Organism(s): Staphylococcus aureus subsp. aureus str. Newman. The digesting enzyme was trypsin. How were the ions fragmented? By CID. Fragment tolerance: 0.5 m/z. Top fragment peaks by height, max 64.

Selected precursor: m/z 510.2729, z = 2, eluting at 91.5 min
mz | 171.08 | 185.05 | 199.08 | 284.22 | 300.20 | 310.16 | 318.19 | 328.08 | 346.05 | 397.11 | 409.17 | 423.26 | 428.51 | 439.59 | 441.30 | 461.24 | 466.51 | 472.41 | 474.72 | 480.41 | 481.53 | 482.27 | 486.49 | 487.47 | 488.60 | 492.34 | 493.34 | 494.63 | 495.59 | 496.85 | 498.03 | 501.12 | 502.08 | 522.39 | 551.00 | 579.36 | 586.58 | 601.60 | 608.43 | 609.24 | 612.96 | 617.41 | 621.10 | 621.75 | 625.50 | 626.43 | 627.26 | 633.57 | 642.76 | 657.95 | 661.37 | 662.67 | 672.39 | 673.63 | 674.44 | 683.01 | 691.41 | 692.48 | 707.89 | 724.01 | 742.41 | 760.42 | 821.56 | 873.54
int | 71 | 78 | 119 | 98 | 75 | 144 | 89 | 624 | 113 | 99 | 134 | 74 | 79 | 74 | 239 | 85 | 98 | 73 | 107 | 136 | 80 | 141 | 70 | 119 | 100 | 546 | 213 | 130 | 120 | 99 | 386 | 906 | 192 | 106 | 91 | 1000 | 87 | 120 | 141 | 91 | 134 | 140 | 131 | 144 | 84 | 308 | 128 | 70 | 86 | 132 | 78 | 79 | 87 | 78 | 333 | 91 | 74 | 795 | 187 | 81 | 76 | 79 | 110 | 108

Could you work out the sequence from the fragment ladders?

The precursor's neutral mass is 1018.531 Da, given m/z 510.2729 and charge 2+.

The y ladder begins at 19.018 (water plus a proton) and is read from the C-terminus:
y? 522.39: +503.37 = an unassigned stretch
y? 579.36: +56.97 = G
y? 692.48: +113.12 = L/I
y? 821.56: +129.08 = E
MH+ minus the last y ion: 197.98 = a gap, perhaps P + T, or V + V

Reading the b ions from the N-terminus, with a proton (1.007) as the start:
b2 199.08: +198.07 = a gap, perhaps P + T, or V + V
b3 328.08: +129.00 = E
b4 441.30: +113.22 = L/I
b6 661.37: +220.07 = a gap, perhaps G + Y
b7 760.42: +99.05 = V
b8 873.54: +113.12 = L/I
Step from the final b ion to the whole peptide (MH+ - H2O): 127.99 = K/Q

The complement of y 522.39 lies 163.21 from b 661.37: Y

Partial sequence: <198.07>ELGYVL(K/Q). L is written for L/I.

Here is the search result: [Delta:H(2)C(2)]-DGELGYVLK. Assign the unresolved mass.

[Delta:H(2)C(2)]-DG weighs 198.064, for the gap of 198.07.
Its calculated mass is 1018.534 Da, and the precursor gives 1018.531.

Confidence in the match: probable
Peak labels: 171.08 is a2; 199.08 is b2; 300.20 is a3; 310.16 is b3-H2O; 328.08 is b3; 423.26 is b4-H2O; 441.30 is b4; 501.12 is prec-H2O++; 522.39 is y4; 579.36 is y5; 661.37 is b6; 692.48 is y6; 742.41 is b7-H2O; 760.42 is b7; 821.56 is y7; 873.54 is b8